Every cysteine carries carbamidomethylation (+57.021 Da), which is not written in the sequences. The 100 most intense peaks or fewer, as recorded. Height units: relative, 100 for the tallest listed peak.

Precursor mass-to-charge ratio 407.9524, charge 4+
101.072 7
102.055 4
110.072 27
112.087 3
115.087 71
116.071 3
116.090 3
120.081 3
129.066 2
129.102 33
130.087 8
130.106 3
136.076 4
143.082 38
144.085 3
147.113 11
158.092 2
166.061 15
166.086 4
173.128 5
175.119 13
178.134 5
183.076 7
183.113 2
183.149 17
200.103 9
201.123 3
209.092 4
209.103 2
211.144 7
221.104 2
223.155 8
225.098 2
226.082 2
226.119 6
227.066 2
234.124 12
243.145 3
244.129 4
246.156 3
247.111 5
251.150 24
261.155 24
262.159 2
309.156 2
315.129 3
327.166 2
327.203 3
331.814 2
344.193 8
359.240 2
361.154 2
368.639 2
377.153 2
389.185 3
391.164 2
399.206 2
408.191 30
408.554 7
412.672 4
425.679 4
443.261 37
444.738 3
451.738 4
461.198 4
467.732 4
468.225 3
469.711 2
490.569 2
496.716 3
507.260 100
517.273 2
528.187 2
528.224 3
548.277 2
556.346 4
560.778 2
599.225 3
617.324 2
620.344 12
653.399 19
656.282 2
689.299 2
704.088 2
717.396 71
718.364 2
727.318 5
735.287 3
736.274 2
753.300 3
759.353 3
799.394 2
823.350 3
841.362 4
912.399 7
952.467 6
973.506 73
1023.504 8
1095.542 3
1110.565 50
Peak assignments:
| m/z | ion |
|---|---|
| 147.113 | y1 +K |
| 261.155 | y2 +N |
| 507.260 | y4 +VM(ox) |
| 620.344 | y5 +L |
| 717.396 | y6 +P |
| 143.082 | b2 +AA |
| 912.399 | b8 |
| 129.102 | y1-H2O |
| 130.087 | y1-NH3 |
| 244.129 | y2-NH3 |
| 344.193 | y3-CH4SO |
| 391.164 | y3-NH3 |
| 443.261 | y4-CH4SO |
| 556.346 | y5-CH4SO |
| 653.399 | y6-CH4SO |
| 496.716 | b9-NH3^2 |
| 115.087 | a2 |
| 243.145 | a3 |
| 183.149 | int(PL-CO) |
| 200.103 | int(AQ) |
| 211.144 | int(PL) |
| 247.111 | int(VM(ox)) |
| 315.129 | int(AQD) |
| 361.154 | int(VM(ox)N) |
| 528.187 | int(QDHM(ox)) |
| 528.224 | int(DHM(ox)K) |
| 101.072 | imm. Q |
| 110.072 | imm. H |
| 116.090 | a2 iso1 |
| 130.106 | y1-H2O iso1 |
| 144.085 | b2 iso1 |
| 262.159 | y2 iso1 |
Possible sequences:
- AAQDHM(ox)KNPLVM(ox)NK	90%
Mods: oxidation on M6 and oxidation on M12; Molecular formula: C67H113N21O22S2; Monoisotopic mass: 1627.7810 Da; Intensity explained: 57%; Backbone bonds with an ion: 6 of 13; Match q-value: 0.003; Measured neutral mass: 1627.780 Da; Order taken from the database: Q3-N8, V11-M12

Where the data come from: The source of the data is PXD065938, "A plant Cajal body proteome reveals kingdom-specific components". The sample under study is from Nicotiana benthamiana. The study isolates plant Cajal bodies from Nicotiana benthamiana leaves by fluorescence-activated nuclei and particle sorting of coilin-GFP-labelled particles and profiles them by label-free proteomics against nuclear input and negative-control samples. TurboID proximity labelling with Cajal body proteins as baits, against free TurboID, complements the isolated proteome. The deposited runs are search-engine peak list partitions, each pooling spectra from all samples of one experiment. Recorded for this sample: material: leaf; extract: streptavidin-enriched biotinylated proteins; treatment: biotin labelling; method: Q Exactive HF, top7; pooled peak list. Proteins were cut into peptides with trypsin. Where isotope peaks gave a fragment's charge, it was converted to its singly charged m/z.